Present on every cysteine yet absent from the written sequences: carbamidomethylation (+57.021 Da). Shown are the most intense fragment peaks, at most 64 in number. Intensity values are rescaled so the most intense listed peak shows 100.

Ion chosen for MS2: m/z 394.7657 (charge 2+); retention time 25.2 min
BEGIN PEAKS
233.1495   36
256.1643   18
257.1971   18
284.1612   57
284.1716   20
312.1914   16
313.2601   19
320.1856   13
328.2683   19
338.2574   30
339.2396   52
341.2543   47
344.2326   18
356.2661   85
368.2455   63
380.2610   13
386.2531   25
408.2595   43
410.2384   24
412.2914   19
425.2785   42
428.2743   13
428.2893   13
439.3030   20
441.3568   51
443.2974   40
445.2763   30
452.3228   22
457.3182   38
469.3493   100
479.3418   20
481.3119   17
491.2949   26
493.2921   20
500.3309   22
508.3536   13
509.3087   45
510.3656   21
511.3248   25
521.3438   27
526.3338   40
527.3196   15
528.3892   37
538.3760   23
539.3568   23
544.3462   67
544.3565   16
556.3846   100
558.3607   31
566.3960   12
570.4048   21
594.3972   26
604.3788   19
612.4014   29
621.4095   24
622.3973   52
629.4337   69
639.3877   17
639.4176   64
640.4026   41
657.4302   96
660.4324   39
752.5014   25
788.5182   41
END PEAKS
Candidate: KKVISTL
Est. probability: 99%
Could also be: none in contention
Chemical formula: C36H69N9O10
Theoretical neutral mass: 787.5167 Da
Backbone bonds with an ion: 6 of 6
Observed mass: 787.517 Da
Cleavage: one end was not made by the enzyme
Stretches of unproven order: none
Peak annotations:
BEGIN PEAKS
233.1495   36 "y2"
256.1643   18 "none"
257.1971   18 "b2"
284.1612   57 "none"
284.1716   20 "none"
312.1914   16 "none"
313.2601   19 "none"
320.1856   13 "y3"
328.2683   19 "a3"
338.2574   30 "b3-H2O"
339.2396   52 "b3-NH3"
341.2543   47 "internal KVI"
344.2326   18 "none"
356.2661   85 "b3"
368.2455   63 "none"
380.2610   13 "none"
386.2531   25 "p-NH3²⁺"
408.2595   43 "none"
410.2384   24 "none"
412.2914   19 "none"
425.2785   42 "none"
428.2743   13 "none"
428.2893   13 "internal KVIS"
439.3030   20 "none"
441.3568   51 "a4"
443.2974   40 "none"
445.2763   30 "none"
452.3228   22 "b4-NH3"
457.3182   38 "none"
469.3493   100 "b4"
479.3418   20 "none"
481.3119   17 "none"
491.2949   26 "none"
493.2921   20 "none"
500.3309   22 "none"
508.3536   13 "none"
509.3087   45 "none"
510.3656   21 "none"
511.3248   25 "none"
521.3438   27 "none"
526.3338   40 "none"
527.3196   15 "none"
528.3892   37 "a5"
538.3760   23 "b5-H2O"
539.3568   23 "b5-NH3"
544.3462   67 "none"
544.3565   16 "none"
556.3846   100 "b5"
558.3607   31 "none"
566.3960   12 "none"
570.4048   21 "none"
594.3972   26 "none"
604.3788   19 "none"
612.4014   29 "none"
621.4095   24 "none"
622.3973   52 "none"
629.4337   69 "a6"
639.3877   17 "none"
639.4176   64 "b6-H2O"
640.4026   41 "b6-NH3"
657.4302   96 "b6"
660.4324   39 "y6"
752.5014   25 "none"
788.5182   41 "none"
END PEAKS

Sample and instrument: The sample originates from Arabidopsis thaliana. Digestion enzyme: chymotrypsin.